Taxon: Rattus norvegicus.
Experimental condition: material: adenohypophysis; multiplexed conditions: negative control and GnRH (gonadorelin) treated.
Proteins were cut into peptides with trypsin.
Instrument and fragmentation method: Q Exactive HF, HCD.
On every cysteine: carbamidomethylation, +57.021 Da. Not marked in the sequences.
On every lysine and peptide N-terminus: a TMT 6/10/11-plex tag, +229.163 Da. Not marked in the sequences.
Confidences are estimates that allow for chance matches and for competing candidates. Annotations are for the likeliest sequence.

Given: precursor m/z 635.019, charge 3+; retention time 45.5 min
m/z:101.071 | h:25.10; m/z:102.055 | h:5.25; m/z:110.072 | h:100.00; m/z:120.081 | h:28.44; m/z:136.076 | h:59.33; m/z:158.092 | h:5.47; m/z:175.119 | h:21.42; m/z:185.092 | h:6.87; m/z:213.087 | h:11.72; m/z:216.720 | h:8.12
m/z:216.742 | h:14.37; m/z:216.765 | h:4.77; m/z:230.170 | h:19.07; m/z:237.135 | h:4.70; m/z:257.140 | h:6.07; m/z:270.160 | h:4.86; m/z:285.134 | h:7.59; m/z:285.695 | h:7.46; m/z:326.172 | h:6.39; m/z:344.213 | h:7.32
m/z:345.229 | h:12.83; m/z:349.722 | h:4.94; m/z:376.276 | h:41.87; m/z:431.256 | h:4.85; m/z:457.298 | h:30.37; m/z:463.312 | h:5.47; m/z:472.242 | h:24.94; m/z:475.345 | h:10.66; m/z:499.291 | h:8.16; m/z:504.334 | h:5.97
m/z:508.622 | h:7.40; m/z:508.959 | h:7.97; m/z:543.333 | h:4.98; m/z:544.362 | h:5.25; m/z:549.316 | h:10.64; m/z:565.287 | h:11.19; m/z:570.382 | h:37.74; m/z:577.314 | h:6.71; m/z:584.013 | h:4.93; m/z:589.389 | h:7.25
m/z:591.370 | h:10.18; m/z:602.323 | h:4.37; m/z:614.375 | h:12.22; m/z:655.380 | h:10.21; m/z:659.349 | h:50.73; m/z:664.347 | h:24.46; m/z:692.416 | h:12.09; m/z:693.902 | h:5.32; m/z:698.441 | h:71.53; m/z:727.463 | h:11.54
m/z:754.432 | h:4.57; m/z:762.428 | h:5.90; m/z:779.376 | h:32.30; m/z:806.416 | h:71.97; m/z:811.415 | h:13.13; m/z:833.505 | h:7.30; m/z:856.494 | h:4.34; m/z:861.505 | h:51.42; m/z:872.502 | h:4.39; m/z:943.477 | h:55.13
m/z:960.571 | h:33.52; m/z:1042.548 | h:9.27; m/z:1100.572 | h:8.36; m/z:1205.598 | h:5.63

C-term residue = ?
Arginine, R.

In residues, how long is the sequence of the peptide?
Its length is 14 residues.

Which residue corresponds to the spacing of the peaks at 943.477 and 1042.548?
With a residue mass of 99.068, valine (V) matches the gap of 99.071.

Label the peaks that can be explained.
y1 +R	175.12
y3 +GI	345.23
y5 +QE	602.32
y6 +G	659.35
y7 +F	806.42
y8 +H	943.48
y8²⁺	472.24
y9 +V	1042.55
y10 +Y	1205.60
b1 +N	344.21
b2 +L	457.30
b3 +I	570.38
b4 +Q	698.44
b5 +Y	861.51
b6 +V	960.57
b7²⁺ +H	549.32
y1-NH3	158.09
a5	833.51
int VH	237.14
int HF-CO	257.14
int HF	285.13
Imm-Q	101.07
Imm-E	102.06
Imm-H	110.07
Imm-F	120.08
Imm-Y	136.08
whole tag	230.17

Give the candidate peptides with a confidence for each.
NLIQYVHFGQEGIR
Confidence: confident, 99%

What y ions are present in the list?
y1, y3, y5, y6, y7, y8, y9 and y10.

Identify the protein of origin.
FRAS1 related extracellular matrix 2 (Frem2, D3ZG74), residues 1431 to 1444; the same sequence is also encoded elsewhere (other genes: 1).

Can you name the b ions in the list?
b1, b2, b3, b4, b5, b6 and b7.

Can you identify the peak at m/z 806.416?
m/z: 806.416 | Ion: y7 | Description: the last 7 residues (FGQEGIR), charge 1+